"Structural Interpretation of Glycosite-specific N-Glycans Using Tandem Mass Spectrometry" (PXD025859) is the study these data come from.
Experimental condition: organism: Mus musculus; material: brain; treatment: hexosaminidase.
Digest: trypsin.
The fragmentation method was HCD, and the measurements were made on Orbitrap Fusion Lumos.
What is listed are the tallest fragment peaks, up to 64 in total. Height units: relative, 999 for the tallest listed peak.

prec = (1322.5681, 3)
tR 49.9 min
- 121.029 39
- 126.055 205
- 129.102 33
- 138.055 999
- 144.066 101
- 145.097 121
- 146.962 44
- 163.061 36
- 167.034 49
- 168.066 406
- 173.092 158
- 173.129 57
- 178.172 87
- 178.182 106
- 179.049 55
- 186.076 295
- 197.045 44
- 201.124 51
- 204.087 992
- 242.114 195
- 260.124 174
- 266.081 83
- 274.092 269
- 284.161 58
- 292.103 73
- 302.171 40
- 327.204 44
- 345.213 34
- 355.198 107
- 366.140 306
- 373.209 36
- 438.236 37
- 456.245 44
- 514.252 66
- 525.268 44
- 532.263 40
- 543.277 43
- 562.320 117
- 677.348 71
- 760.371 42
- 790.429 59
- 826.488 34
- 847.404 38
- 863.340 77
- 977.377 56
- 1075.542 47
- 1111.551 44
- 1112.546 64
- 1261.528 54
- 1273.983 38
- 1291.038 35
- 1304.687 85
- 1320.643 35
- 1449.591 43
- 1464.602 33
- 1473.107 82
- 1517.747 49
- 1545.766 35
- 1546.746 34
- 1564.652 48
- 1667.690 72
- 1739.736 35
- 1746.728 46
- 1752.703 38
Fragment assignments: 145.097 -> a2, 173.092 -> b2, 179.049 -> y1, 242.114 -> b3-18, 260.124 -> b3, 266.081 -> y2, 284.161 -> int. SLT-18, 302.171 -> int. SLT, 345.213 -> a4, 355.198 -> b4-18, 373.209 -> b4, 456.245 -> b5-18, 543.277 -> b6-18, 863.340 -> y7, 977.377 -> y8, 1261.528 -> y11, 1320.643 -> b14, 1449.591 -> y13, 1464.602 -> y27-17^2+, 1473.107 -> y27^2+, 1545.766 -> b16, 1752.703 -> y16
ID: TASLTSASSVDGSRPQPC(+57.02)AHSDSSEGMGQVNHTMEVSC(+57.02) as its M+1 isotope, probability 75%; or TASLTSASSVDGSRPQ(+0.98)PC(+57.02)AHSDSSEGMGQVNHTMEVSC(+57.02), probability 10%
Deamidation and a 13C precursor both add about 1 Da.
Organism: Mus musculus